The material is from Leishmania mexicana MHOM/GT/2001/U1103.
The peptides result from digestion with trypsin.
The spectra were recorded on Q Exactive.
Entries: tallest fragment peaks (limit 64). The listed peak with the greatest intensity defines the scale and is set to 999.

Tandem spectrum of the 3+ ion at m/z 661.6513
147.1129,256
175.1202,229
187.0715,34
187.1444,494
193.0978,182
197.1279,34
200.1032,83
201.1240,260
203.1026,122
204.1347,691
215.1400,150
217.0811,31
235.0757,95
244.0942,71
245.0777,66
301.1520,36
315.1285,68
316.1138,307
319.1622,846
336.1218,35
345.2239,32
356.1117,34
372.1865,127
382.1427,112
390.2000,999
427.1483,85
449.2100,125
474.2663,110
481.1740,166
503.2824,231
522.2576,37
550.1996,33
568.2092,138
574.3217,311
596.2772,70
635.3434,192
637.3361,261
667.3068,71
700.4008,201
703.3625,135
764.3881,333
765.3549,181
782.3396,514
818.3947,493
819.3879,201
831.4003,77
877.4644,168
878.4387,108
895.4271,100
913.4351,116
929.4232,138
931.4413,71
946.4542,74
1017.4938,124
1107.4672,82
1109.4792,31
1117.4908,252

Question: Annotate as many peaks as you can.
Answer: 147.1129 = y1 | 187.0715 = internal-AD | 187.1444 = a2 | 197.1279 = b2-H2O | 200.1032 = internal-AQ | 201.1240 = internal-LS | 204.1347 = y2 | 215.1400 = b2 | 217.0811 = internal-DE-CO | 235.0757 = internal-SM[+15.9949] | 244.0942 = internal-QD | 245.0777 = internal-DE | 301.1520 = y3-H2O | 315.1285 = internal-AQD | 316.1138 = internal-DEA | 319.1622 = y3 | 372.1865 = y4-H2O | 382.1427 = internal-SM[+15.9949]F | 390.2000 = y4 | 449.2100 = b4 | 481.1740 = internal-M[+15.9949]FAD | 503.2824 = y5 | 574.3217 = y6 | 596.2772 = b5 | 667.3068 = b6 | 703.3625 = y7 | 782.3396 = b7 | 818.3947 = y8 | 895.4271 = b8 | 929.4232 = y9-NH3 | 946.4542 = y9 | 1017.4938 = y10

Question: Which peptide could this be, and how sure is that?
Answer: TLSM[+15.9949]FADIAAQDEAIAN[+0.9840]GK (near certain, 99%)

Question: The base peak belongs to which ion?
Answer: m/z 390.2000 is assigned as y4, that is, the last 4 residues (ANGK), charge 1+.

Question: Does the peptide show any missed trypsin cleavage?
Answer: Missed cleavages: none.

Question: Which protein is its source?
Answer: Endoplasmin homolog (LMXM_08_29_0760, E9AM02), residues 425 to 443.